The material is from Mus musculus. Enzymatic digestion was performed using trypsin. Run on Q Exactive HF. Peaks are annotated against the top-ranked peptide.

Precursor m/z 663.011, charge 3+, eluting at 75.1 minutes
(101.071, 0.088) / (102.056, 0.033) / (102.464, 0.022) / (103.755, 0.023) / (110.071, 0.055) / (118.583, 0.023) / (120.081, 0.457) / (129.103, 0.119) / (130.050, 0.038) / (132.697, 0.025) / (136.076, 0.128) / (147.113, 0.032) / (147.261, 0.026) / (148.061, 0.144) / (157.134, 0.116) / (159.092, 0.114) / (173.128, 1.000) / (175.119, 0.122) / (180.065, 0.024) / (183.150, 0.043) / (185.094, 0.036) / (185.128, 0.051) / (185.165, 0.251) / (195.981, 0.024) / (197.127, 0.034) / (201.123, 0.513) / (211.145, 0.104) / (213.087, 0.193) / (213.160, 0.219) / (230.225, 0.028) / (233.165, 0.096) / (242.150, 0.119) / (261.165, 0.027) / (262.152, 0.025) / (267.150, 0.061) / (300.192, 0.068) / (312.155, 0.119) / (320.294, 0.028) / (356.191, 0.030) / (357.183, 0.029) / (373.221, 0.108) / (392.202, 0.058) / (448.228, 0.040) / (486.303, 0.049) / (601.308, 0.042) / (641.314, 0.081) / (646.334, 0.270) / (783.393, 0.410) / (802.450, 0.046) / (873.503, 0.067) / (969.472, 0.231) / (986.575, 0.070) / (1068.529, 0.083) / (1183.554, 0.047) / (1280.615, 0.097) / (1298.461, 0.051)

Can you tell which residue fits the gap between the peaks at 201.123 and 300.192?
Gap of 99.069 observed, consistent with residue mass 99.068 for valine (V).

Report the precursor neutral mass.
From (m/z − 1.00728) × 3 we get 1986.011 Da.

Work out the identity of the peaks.
a_2 173.128, b_2 201.123, F immonium 120.081, y_6 783.393, y_5 646.334, VL-CO internal 185.165, y_7 969.472, VL internal 213.160, PD internal 213.087, y_1 175.119, PDV internal 312.155, W immonium 159.092, y_3 373.221, LP internal 211.145, y_10 1280.615, b_3 300.192, y_6++ 392.202, H immonium 110.071, y_4 486.303, LP-CO internal 183.150, PD-CO internal 185.094, y_3-NH3 356.191

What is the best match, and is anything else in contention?
TVVLFFPDVWHC[Carbamidomethyl]LPTR
Match probability: 99%

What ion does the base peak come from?
Peak m/z 173.128 -> a_2: the first 2 residues (TV), charge 1+, minus CO.

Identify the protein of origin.
Cell division cycle and apoptosis regulator protein 1 (Ccar1, Q8CH18), residues 565 to 580.

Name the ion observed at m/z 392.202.
What appears at m/z 392.202 is y_6++, namely the last 6 residues (HCLPTR), charge 2+.

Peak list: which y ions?
y1, y3, y4, y5, y6, y7 and y10.